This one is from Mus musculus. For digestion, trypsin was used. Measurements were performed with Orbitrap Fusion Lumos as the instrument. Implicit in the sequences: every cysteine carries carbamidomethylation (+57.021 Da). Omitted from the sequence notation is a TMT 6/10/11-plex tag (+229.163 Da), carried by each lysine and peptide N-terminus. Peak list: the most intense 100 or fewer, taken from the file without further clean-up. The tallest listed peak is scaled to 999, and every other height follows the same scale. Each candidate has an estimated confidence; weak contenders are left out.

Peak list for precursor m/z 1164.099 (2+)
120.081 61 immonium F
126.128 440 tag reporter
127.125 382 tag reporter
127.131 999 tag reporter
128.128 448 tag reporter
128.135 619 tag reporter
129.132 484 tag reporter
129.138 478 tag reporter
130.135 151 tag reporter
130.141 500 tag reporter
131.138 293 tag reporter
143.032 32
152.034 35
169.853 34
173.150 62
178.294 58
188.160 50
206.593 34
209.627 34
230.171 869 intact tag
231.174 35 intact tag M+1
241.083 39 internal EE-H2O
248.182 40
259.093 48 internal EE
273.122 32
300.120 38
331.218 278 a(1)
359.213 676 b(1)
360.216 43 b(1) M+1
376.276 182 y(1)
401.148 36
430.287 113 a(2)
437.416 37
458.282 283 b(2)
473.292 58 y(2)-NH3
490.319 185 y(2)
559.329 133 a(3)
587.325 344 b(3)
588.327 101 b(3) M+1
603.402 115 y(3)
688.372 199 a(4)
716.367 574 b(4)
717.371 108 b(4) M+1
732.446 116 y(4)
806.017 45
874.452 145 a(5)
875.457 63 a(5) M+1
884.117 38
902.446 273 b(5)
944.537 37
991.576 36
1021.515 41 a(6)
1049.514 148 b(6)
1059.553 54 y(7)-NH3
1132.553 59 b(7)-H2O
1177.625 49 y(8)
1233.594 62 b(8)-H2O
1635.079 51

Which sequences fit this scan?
{"EVEEWFTTQSEELNK": 0.99}

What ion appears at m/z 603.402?
The m/z 603.402 peak is y(3), meaning the last 3 residues (LNK), charge 1+.

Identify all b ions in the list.
b1, b2, b3, b4, b5 and b6.